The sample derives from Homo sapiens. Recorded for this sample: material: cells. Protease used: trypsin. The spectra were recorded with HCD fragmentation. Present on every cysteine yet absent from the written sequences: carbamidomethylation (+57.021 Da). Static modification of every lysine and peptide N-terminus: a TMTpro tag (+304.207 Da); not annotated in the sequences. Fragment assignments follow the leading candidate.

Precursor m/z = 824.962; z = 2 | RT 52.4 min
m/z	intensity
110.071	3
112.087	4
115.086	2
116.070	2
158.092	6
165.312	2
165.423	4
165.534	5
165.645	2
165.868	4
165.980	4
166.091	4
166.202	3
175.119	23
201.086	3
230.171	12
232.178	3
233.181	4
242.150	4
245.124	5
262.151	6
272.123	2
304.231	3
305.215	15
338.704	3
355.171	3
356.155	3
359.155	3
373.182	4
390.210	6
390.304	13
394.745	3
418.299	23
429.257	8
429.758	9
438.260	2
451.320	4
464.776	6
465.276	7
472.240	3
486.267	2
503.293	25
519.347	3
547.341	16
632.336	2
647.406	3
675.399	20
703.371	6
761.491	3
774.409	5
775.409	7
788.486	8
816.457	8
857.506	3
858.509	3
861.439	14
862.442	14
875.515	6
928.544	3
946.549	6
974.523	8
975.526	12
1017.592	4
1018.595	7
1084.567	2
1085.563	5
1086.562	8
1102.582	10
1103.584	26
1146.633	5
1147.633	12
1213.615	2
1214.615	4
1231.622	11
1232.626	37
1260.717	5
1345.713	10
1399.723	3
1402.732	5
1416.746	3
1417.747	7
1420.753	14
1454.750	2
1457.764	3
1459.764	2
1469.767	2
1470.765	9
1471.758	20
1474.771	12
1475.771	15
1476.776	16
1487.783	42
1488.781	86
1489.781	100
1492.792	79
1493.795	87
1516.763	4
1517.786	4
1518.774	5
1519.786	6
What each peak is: 175.119 (y1) | 262.151 (y2) | 390.210 (y3) | 503.293 (y4) | 632.336 (y5) | 703.371 (y6) | 774.409 (y7) | 861.439 (y8) | 974.523 (y9) | 1102.582 (y10) | 1231.622 (y11) | 418.299 (b1) | 547.341 (b2) | 675.399 (b3) | 788.486 (b4) | 875.515 (b5) | 946.549 (b6) | 1017.592 (b7) | 1146.633 (b8) | 158.092 (y1-NH3) | 245.124 (y2-NH3) | 373.182 (y3-NH3) | 486.267 (y4-NH3) | 1084.567 (y10-H2O) | 1085.563 (y10-NH3) | 1213.615 (y11-H2O) | 857.506 (b5-H2O) | 928.544 (b6-H2O) | 390.304 (a1) | 519.347 (a2) | 647.406 (a3) | 816.457 (parent-NH3 2+) | 272.123 (AAE internal) | 359.155 (SAAE internal) | 112.087 (imm. R-NH3) | 305.215 (intact tag) | 858.509 (b5-H2O iso1) | 862.442 (y8 iso1)
Assignment: LEQLSAAELQSR
Assignment confidence: 0.99
Next best: none found
Mods: only the fixed ones; Theoretical neutral mass: 1647.9116 Da; Intensity explained: 28%; Bonds covered: 11 of 11; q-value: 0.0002; Taxon: Homo sapiens; Observed mass: 1647.909 Da; Order taken from the database: none